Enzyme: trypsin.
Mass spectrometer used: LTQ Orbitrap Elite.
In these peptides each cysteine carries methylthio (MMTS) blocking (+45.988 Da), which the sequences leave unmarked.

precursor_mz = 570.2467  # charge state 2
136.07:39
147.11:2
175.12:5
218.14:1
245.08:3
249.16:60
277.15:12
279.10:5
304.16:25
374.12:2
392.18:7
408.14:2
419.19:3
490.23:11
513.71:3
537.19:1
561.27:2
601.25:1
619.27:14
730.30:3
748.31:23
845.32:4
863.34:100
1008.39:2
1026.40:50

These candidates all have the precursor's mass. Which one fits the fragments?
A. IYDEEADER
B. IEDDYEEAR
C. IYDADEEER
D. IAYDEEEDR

Answer: A
Looking at matched b and y ions, we get 11 for A, 3 for B, 8 for C and 4 for D.

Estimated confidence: 0.99
Peak assignments:
* 175.12 = y1+
* 304.16 = y2+
* 419.19 = y3+
* 490.23 = y4+
* 619.27 = y5+
* 748.31 = y6+
* 863.34 = y7+
* 1026.40 = y8+
* 513.71 = y8++
* 277.15 = b2+
* 392.18 = b3+
* 601.25 = y5-H2O+
* 730.30 = y6-H2O+
* 1008.39 = y8-H2O+
* 249.16 = a2+
* 245.08 = DE internal
* 279.10 = YD internal
* 374.12 = DEE internal
* 408.14 = YDE internal
* 136.07 = imm Y